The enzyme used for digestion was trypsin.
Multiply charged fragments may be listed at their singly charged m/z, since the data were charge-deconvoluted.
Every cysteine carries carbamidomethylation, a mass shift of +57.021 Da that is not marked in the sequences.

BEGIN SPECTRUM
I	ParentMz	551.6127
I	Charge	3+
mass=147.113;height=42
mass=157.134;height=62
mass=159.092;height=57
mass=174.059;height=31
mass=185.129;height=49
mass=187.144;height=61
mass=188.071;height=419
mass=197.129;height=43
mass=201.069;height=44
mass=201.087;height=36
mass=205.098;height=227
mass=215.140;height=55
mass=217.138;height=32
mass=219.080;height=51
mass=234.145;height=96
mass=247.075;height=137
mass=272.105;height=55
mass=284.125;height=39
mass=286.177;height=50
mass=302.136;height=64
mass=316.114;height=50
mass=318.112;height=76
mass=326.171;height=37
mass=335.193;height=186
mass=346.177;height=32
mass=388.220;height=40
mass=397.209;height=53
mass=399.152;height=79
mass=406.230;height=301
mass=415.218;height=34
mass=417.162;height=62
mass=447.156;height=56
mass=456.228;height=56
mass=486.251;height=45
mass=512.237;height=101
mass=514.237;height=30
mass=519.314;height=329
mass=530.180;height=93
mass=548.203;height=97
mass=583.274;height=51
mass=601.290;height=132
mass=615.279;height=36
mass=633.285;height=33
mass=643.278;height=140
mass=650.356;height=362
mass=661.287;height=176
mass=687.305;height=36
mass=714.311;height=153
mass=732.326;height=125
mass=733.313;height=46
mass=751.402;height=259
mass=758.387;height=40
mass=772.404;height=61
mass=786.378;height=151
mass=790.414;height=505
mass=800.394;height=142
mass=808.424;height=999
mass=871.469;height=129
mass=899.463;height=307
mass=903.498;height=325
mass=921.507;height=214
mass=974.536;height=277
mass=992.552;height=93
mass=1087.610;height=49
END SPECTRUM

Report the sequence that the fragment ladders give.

A neutral mass of 1651.816 Da follows from the precursor at m/z 551.6127 with charge 3+.

y ladder, read from the C-terminal end, beginning with water plus a proton (19.018):
y1 147.113: +128.095 = K
y2 234.145: +87.032 = S
y3 335.193: +101.048 = T
y4 406.230: +71.037 = A
y5 519.314: +113.084 = L/I
y6 650.356: +131.042 = M
y7 751.402: +101.046 = T
y8 808.424: +57.022 = G
y9 921.507: +113.083 = L/I
y10 992.552: +71.045 = A
What remains between the final y ion and the whole peptide (MH+)? 660.27 = an unread stretch

b ladder as read from the N-terminus, with a proton (1.007) as the base:
b2 247.075: +246.068 = maybe D + M; order not shown
b3 318.112: +71.037 = A
b4 447.156: +129.044 = E
b5 548.203: +101.047 = T
b6 661.287: +113.084 = L/I
b7 732.326: +71.039 = A

Combined: [246.068 Da]AETLALGTMLATSK. These steps give only the mass of each gap. L is written for L/I.

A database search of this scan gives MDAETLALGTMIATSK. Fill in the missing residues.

MD accounts for the 246.068 gap (calc. 246.067).
Calculated mass 1651.816 Da; observed 1651.816 Da.

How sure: 0.99
Marked peaks:
y1 147.113
y2 234.145
y3 335.193
y4 406.230
y5 519.314
y6 650.356
y7 751.402
y8 808.424
y9 921.507
y10 992.552
b2 247.075
b3 318.112
b4 447.156
b5 548.203
b6 661.287
b7 732.326
y4-H2O 388.220
y8-H2O 790.414
y9-H2O 903.498
y10-H2O 974.536
y11-H2O 1087.610
b6-H2O 643.278
b7-H2O 714.311
a2 219.080
int. LA-CO 157.134
int. LA 185.129
int. TL-CO 187.144
int. TL-H2O 197.129
int. AE 201.087
int. TL 215.140
int. AET-H2O 284.125
int. TLA 286.177
int. AET 302.136
int. DAE 316.114
int. AETL 415.218
int. DAET 417.162